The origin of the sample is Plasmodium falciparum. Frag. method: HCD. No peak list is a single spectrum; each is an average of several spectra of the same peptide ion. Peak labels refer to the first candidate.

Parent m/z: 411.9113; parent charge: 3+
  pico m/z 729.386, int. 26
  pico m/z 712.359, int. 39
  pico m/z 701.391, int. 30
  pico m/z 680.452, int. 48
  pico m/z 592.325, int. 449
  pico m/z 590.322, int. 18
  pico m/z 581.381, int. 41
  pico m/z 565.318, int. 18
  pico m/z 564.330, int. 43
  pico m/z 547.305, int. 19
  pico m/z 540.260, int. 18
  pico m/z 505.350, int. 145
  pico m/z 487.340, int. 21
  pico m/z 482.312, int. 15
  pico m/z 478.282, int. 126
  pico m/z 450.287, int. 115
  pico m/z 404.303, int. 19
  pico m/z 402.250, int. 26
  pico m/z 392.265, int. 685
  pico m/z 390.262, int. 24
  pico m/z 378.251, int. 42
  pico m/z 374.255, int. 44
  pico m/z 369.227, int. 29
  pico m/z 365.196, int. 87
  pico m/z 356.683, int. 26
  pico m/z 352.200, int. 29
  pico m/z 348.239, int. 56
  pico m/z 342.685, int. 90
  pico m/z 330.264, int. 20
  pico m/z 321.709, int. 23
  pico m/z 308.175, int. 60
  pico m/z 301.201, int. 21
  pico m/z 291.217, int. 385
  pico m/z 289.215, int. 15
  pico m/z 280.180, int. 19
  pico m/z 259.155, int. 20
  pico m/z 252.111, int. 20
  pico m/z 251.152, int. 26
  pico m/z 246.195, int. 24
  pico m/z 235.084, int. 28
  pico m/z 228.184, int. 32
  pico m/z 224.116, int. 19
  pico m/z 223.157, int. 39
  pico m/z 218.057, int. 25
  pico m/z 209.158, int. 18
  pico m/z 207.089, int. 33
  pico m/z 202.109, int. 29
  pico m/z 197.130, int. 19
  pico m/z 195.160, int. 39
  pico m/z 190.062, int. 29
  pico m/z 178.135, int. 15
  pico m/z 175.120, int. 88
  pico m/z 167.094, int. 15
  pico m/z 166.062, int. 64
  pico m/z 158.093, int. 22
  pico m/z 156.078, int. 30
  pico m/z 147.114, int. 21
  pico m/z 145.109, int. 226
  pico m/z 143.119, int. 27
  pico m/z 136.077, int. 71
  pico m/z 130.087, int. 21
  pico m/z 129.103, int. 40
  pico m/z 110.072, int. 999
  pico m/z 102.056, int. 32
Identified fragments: 291.217 is y1 +K(+144.10) | 392.265 is y2 +T | 505.350 is y3 +I | 321.709 is y4^2 +H | 308.175 is b1 +(+144.10)-Y | 365.196 is b2 +G | 478.282 is b3 +I | 592.325 is b4 +N | 729.386 is b5 +H | 374.255 is y2-18 | 487.340 is y3-18 | 712.359 is b5-17 | 356.683 is b5-17^2 | 280.180 is a1 | 450.287 is a3 | 564.330 is a4 | 701.391 is a5 | 223.157 is internal HI-28 | 224.116 is internal NH-28 | 251.152 is internal HI | 252.111 is internal NH | 352.200 is internal HIT | 110.072 is imm(H) | 136.077 is imm(Y) | 145.109 is tag ion
Best hit: (+144.10)-YGINHITK(+144.10)
Chance of being right: 0.99
Calculated monoisotopic mass: 1232.7121 Da; Intensity explained: 76%; Bond coverage: 7 of 7